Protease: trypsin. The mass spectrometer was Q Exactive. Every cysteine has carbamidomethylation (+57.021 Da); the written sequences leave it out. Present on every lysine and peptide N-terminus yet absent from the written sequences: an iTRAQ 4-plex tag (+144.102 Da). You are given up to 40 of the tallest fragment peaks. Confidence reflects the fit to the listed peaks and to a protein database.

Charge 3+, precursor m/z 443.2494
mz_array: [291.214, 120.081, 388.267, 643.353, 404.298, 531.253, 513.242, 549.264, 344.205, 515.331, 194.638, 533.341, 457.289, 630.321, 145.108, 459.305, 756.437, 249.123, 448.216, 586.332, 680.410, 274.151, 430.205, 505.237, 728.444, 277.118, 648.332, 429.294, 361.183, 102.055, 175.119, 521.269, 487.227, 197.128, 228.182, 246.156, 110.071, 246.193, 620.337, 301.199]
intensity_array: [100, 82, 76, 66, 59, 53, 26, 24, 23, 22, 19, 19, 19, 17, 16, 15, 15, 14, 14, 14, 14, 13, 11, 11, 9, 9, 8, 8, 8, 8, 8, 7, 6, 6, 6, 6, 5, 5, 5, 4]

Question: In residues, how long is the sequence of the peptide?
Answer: 9 amino acid residues.

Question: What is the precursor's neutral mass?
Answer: A neutral mass of 1326.726 Da follows from (m/z − 1.00728) × 3.

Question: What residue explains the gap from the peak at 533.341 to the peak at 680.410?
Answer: The residue matching the gap of 147.069 is phenylalanine (F), residue mass 147.068.

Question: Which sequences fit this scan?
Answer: ESSTVFELK (confidence 0.99)

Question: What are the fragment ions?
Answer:
y1 291.21
imm. F 120.08
y2 404.30
b4-H2O 531.25
b4 549.26
y3-H2O 515.33
y3 533.34
b5-H2O 630.32
whole tag 145.11
internal FE-CO 249.12
b3 448.22
y4 680.41
b1 274.15
b3-H2O 430.21
internal FE 277.12
b5 648.33
b2 361.18
imm. E 102.06
a4 521.27
a1 246.16
a5 620.34

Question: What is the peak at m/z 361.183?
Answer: The peak at m/z 361.183 is b2: the first 2 residues (ES), charge 1+.

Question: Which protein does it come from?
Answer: Elongin-B (Elob, P62869), residues 20 to 28.

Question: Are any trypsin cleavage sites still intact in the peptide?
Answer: The peptide contains none.